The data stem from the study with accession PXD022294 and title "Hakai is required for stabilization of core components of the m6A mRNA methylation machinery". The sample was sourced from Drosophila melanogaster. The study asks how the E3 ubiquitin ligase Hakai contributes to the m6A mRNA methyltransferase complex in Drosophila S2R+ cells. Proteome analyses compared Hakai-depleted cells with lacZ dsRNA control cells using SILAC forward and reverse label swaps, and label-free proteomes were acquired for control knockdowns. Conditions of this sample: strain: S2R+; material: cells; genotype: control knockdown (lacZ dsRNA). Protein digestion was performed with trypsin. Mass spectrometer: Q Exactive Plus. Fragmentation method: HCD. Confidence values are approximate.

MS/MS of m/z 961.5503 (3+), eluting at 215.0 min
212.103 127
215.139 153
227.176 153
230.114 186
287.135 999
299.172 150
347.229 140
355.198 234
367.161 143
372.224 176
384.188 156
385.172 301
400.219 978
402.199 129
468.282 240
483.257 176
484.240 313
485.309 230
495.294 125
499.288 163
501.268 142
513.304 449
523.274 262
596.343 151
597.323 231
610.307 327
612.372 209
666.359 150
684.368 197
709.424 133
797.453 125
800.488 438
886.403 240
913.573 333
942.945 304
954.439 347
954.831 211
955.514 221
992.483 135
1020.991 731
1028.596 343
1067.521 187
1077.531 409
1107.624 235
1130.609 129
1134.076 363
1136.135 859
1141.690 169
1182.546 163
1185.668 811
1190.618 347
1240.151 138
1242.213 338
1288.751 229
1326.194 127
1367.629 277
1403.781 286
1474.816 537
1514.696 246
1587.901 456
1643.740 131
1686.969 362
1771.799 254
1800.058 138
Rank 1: TGQLIVGGTAGQIVIADFIDLPEKVSLK
Posterior probability: 0.98
Chemical formula: C131H220N32O40
Theoretical neutral mass: 2881.6165 Da
Error: +4.4 ppm
Cleavages seen: 17 of 27
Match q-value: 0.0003
Protein: Lethal(2) giant larvae protein (l(2)gl, P08111)
Position in protein: 521-548
Organism: Drosophila melanogaster
Measured neutral mass: 2881.629 Da
Residues the ladder does not order: T1-Q3, G8-G11, P22-V25, S26-K28
Matched peaks: GTA-H2O internal (212.103) | y_4-NH3^2+ (215.139) | LI internal (227.176) | GTA internal (230.114) | b_3 (287.135) | GQL internal (299.172) | y_3 (347.229) | PEK internal (355.198) | a_4 (372.224) | b_4 (400.219) | LPEK internal (468.282) | a_5 (485.309) | b_5-H2O (495.294) | b_5 (513.304) | b_6 (612.372) | y_7 (800.488) | y_8 (913.573) | b_11 (955.514) | y_9 (1028.596) | y_21^2+ (1107.624) | y_22^2+ (1136.135) | y_10 (1141.690) | y_23^2+ (1185.668) | y_24^2+ (1242.213) | y_11 (1288.751) | y_12 (1403.781) | y_13 (1474.816) | y_14 (1587.901) | y_15 (1686.969) | y_16 (1800.058)